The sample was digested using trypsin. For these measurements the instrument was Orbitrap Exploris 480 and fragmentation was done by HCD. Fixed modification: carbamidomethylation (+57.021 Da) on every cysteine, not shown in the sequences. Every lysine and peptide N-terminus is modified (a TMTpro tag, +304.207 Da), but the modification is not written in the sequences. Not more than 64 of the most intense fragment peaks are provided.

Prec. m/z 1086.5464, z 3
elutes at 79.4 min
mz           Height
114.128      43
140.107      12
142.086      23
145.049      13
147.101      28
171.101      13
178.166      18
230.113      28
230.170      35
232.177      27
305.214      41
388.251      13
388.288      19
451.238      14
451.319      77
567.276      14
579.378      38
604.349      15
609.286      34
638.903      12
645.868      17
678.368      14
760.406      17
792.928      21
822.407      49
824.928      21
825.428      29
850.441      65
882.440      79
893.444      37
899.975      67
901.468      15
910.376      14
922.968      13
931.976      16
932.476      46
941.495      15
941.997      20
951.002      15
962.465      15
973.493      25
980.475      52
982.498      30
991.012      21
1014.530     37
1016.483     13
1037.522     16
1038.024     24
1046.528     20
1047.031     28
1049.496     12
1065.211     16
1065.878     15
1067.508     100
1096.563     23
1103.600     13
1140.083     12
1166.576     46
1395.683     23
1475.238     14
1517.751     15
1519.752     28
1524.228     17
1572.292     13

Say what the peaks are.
{"230.11": "TQ internal", "305.21": "tag ion", "451.32": "y1", "567.28": "b2", "579.38": "y2", "760.41": "b8^2", "822.41": "y3", "824.93": "b9^2", "825.43": "b9^2 13C", "882.44": "b10^2", "893.44": "y4", "922.97": "b11-H2O^2", "931.98": "b11^2", "962.47": "y5-H2O", "973.49": "b12-H2O^2", "980.48": "y5", "982.50": "b12^2", "1037.52": "b13-H2O^2", "1038.02": "b13-NH3^2", "1046.53": "b13^2", "1047.03": "b13^2 13C", "1049.50": "y6-H2O", "1065.21": "prec-CH4SO^3", "1067.51": "y6", "1166.58": "y7", "1395.68": "y9"}

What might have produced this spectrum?
1) M(ox)DKNASTFEDVTQVSSAY(ph)QK (prob. 0.99)

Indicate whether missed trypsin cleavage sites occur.
The peptide has 1, after K3.